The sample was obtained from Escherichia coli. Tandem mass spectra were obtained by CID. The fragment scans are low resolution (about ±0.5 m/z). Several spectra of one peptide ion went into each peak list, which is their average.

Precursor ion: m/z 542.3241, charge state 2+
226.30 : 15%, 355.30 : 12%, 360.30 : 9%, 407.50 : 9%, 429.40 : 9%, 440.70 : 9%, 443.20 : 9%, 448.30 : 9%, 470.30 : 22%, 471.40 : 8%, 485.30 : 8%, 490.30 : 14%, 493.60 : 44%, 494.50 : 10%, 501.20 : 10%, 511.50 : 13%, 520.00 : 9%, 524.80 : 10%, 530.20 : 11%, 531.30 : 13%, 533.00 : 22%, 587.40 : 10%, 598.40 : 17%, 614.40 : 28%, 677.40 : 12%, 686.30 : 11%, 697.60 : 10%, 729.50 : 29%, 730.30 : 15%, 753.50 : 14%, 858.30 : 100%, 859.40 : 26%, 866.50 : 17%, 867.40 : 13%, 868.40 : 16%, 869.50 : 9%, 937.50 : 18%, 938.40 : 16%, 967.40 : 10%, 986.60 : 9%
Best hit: PKEDLAVLAK (confidence 0.99)
Calculated mass: 1082.6336 Da
Organism: Escherichia coli
Residues the ladder does not order: A6-V7
Fragment matches: b2 226.30, b3 355.30, b4 470.30, b4 isotope 471.40, y9 2+ 493.60, y5 501.20, y6 614.40, y7 729.50, b7 753.50, y8 858.30, y8 isotope 859.40, b8 866.50, b9 937.50, y9 986.60